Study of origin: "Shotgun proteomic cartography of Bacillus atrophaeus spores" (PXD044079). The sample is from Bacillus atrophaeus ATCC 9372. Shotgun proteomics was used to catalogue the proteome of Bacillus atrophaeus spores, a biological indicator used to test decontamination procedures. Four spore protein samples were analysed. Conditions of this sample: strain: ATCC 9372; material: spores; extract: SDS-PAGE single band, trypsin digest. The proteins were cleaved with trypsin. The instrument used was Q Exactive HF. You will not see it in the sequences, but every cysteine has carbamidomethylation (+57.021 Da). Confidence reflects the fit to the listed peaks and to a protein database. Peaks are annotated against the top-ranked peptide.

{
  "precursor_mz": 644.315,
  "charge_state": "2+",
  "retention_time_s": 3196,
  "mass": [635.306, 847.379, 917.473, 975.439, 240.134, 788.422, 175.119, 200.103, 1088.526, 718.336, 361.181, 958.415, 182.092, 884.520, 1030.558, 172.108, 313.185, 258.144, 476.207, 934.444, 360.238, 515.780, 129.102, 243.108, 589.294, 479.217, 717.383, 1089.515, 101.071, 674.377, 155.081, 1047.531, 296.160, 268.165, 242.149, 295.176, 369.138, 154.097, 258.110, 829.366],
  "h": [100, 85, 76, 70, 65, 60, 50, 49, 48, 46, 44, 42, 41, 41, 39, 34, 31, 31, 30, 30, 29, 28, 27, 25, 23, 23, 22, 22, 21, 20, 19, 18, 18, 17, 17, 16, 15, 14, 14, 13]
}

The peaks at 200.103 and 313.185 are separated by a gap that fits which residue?
It works out to 113.082, which fits leucine or isoleucine (L/I) (residue mass 113.084).

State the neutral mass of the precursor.
The value is 1286.615 Da, the product of (m/z − 1.00728) and 2.

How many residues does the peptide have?
A total of 11 residues.

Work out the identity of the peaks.
635.306 precursor-H2O 2+ | 847.379 y7 | 975.439 y8 | 175.119 y1 | 200.103 b2 | 1088.526 y9 | 718.336 y6 | 361.181 y3 | 958.415 y8-NH3 | 182.092 b2-H2O | 172.108 a2 | 313.185 b3 | 476.207 y4 | 589.294 y5 | 479.217 y8-H2O 2+ | 101.071 a1 | 296.160 b3-NH3 | 242.149 int IQ | 295.176 b3-H2O | 258.110 int QE | 829.366 y7-H2O

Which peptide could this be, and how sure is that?
1. QAIQEEIDADR: 99%
Another precursor seems to contribute: GTVIEAELDKGR, charge 2, m/z 644.35; its peaks: 258.144 b3 | 360.238 y3 | 788.422 y7 | 917.473 y8 | 1030.558 y9